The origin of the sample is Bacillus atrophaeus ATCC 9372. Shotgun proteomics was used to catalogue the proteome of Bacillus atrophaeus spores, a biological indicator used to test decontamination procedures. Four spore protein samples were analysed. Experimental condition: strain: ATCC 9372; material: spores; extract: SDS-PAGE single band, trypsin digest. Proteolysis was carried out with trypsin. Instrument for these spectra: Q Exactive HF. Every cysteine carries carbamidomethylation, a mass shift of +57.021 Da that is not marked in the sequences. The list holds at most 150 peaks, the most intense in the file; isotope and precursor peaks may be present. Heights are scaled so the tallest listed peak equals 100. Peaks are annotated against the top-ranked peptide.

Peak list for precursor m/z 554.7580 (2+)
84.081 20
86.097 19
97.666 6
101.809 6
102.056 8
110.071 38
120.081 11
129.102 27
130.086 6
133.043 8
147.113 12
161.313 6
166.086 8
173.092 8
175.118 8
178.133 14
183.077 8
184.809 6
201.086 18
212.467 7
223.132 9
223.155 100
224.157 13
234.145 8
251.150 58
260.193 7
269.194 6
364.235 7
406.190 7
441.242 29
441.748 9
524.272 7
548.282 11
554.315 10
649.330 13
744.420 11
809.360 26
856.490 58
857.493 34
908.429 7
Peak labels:
ion	m/z
y1+ +K	147.113
y2+ +S	234.145
y4+ +WQ	548.282
y5+ +T	649.330
y6+ +C	809.360
y7+ +V	908.429
b2+ +EA	201.086
y1-H2O+	129.102
y1-NH3+	130.086
b2-H2O+	183.077
a1+	102.056
a2+	173.092
K-NH3 immonium	84.081
C(cam) immonium	133.043
First choice: EAVCTWQSK (prob. 0.99)
Chemical formula: C47H73N13O16S
Theoretical neutral mass: 1107.5019 Da
Precursor error: -0.4 ppm
Intensity explained: 27%
Cleavages seen: 6 of 8
Order taken from the database: E1-A2, W6-Q7